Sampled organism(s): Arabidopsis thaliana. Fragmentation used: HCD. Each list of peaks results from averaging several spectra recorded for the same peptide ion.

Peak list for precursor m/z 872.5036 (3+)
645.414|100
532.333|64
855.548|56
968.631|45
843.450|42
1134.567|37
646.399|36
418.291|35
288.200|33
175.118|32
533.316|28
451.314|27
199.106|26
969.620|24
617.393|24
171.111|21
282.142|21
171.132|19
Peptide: [iTRAQ8plex]-LNLPILPTTTIGSFPQ[Deamidated]TVELR
Estimated probability: 0.90
Modifications: an iTRAQ 8-plex tag on the N-terminus and deamidation on Q16
Chemical formula: C113[13C]7H199N28[15N]O35
Monoisotopic mass: 2614.4889 Da
Cleavages seen: 9 of 20
Stretches of unproven order: P4-I5, P7-I11, G12-F14, P15-E19
Ions assigned: 645.414 = b3, 532.333 = b2, 855.548 = b5, 968.631 = b6, 843.450 = y7, 1134.567 = y10, 418.291 = b1, 288.200 = y2, 175.118 = y1, 199.106 = int. PT, 969.620 = b6 M+1, 171.111 = int. IG